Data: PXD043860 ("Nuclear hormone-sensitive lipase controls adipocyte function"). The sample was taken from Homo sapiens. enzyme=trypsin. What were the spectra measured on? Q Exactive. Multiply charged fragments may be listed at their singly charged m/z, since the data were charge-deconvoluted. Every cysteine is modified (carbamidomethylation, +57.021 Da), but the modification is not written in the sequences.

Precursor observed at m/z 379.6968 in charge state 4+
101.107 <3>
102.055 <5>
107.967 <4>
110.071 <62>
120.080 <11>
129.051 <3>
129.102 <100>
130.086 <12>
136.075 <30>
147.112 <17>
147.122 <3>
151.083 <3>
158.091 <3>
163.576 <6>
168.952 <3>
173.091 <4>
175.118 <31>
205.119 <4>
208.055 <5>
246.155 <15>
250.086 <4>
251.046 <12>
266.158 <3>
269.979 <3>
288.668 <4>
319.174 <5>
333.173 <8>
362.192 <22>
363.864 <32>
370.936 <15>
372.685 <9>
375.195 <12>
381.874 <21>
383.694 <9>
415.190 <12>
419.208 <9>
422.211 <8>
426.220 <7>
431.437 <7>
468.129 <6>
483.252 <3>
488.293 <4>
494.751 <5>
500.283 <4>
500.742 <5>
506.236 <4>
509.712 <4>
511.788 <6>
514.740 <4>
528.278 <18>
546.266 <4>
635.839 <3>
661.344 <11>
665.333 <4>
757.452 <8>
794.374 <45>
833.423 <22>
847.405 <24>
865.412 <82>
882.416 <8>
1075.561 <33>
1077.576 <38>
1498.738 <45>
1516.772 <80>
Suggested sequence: ERELHEAYKNAR
Probability: 0.99
Mods: none | Formula: C64H102N22O21 | Calculated mass: 1514.7590 Da | Error: -0.6 ppm | Intensity explained: 40% | Cleavages seen: 8 of 11 | Protein: LIM and calponin homology domains-containing protein 1 (LIMCH1, Q9UPQ0) | Species: Homo sapiens | Observed mass: 1514.758 Da | Stretches of unproven order: E1-E3, K9-N10
What each peak is:
101.107 <3> (K immonium)
102.055 <5> (a1)
107.967 <4> (unassigned)
110.071 <62> (H immonium)
120.080 <11> (unassigned)
129.051 <3> (unassigned)
129.102 <100> (unassigned)
130.086 <12> (unassigned)
136.075 <30> (Y immonium)
147.112 <17> (unassigned)
147.122 <3> (unassigned)
151.083 <3> (unassigned)
158.091 <3> (y1-17)
163.576 <6> (unassigned)
168.952 <3> (unassigned)
173.091 <4> (unassigned)
175.118 <31> (y1)
205.119 <4> (unassigned)
208.055 <5> (unassigned)
246.155 <15> (y2)
250.086 <4> (unassigned)
251.046 <12> (unassigned)
266.158 <3> (unassigned)
269.979 <3> (unassigned)
288.668 <4> (unassigned)
319.174 <5> (unassigned)
333.173 <8> (b5(2+))
362.192 <22> (unassigned)
363.864 <32> (unassigned)
370.936 <15> (unassigned)
372.685 <9> (unassigned)
375.195 <12> (parent-18(4+))
381.874 <21> (unassigned)
383.694 <9> (unassigned)
415.190 <12> (b3)
419.208 <9> (unassigned)
422.211 <8> (unassigned)
426.220 <7> (y7(2+))
431.437 <7> (unassigned)
468.129 <6> (unassigned)
483.252 <3> (unassigned)
488.293 <4> (y4)
494.751 <5> (y8(2+))
500.283 <4> (a4)
500.742 <5> (unassigned)
506.236 <4> (unassigned)
509.712 <4> (unassigned)
511.788 <6> (unassigned)
514.740 <4> (b8(2+))
528.278 <18> (b4)
546.266 <4> (unassigned)
635.839 <3> (unassigned)
661.344 <11> (unassigned)
665.333 <4> (b5)
757.452 <8> (unassigned)
794.374 <45> (b6)
833.423 <22> (y7-18)
847.405 <24> (b7-18)
865.412 <82> (b7)
882.416 <8> (unassigned)
1075.561 <33> (unassigned)
1077.576 <38> (unassigned)
1498.738 <45> (unassigned)
1516.772 <80> (unassigned)